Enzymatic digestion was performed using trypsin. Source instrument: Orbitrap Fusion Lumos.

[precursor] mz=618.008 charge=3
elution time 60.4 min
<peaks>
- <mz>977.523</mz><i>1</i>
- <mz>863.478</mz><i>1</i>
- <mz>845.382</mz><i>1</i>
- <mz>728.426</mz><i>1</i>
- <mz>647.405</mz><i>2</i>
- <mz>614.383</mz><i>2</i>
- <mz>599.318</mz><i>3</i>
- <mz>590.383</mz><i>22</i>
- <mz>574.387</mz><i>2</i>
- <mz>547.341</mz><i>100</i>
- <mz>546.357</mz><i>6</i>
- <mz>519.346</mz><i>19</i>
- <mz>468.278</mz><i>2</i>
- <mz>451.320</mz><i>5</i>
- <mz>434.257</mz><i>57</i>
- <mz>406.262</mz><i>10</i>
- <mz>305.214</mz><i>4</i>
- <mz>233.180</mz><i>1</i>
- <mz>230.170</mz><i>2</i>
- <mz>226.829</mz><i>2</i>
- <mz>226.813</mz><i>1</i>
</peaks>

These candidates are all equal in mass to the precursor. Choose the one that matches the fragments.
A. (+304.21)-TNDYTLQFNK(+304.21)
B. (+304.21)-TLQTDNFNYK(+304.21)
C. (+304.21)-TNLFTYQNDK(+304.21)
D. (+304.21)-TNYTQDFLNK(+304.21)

The answer is B.

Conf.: high
Peak identities: 519.35 -> b2 | 406.26 -> b1 | 451.32 -> y1 | 305.21 -> whole tag | 647.41 -> b3 | 614.38 -> y2 | 728.43 -> y3 | 977.52 -> b6 | 863.48 -> b5